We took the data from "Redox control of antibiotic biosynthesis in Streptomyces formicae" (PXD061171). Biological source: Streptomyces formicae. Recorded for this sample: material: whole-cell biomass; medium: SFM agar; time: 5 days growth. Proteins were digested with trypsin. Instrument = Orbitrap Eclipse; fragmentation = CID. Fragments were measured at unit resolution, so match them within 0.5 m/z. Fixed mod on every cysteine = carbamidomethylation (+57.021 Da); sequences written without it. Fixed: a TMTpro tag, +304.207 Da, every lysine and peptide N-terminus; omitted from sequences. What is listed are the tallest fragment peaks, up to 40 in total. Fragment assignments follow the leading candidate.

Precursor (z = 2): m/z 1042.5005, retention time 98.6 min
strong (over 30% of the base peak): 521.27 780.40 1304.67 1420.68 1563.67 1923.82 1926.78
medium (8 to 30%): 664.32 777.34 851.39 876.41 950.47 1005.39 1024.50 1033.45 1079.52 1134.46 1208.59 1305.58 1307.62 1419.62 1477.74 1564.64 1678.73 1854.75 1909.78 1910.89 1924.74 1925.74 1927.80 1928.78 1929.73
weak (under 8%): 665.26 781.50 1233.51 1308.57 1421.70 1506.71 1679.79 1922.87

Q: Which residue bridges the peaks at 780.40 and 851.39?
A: The match is alanine (A): gap 70.99, residue mass 71.04.

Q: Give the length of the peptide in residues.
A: Residue count: 16.

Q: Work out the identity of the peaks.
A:
- 521.27: b2
- 664.32: y5
- 777.34: y6
- 780.40: b5
- 781.50: b5 13C
- 851.39: b6
- 876.41: y7
- 950.47: b7
- 1005.39: y8
- 1033.45: prec-18^2
- 1079.52: b8
- 1134.46: y9
- 1208.59: b9
- 1233.51: y10
- 1304.67: y11
- 1305.58: y11 13C
- 1307.62: b10
- 1308.57: b10 13C
- 1419.62: y12
- 1420.68: b11
- 1421.70: b11 13C
- 1477.74: b12
- 1506.71: y13
- 1563.67: y14
- 1564.64: y14 13C
- 1678.73: y15
- 1679.79: y15 13C
- 1909.78: b15
- 1910.89: b15 13C

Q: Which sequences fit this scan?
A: TDGSDAVEEVIGWMDR
Conf.: firm, 99%

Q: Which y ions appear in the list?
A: y5, y6, y7, y8, y9, y10, y11, y12, y13, y14 and y15.

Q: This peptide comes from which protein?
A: Alanine racemase N-terminal domain-containing protein (KY5_4040, A0A291QBW1), residues 152 to 167 (other genes whose proteins hold it: 1).

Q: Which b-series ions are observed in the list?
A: b2, b5, b6, b7, b8, b9, b10, b11, b12 and b15.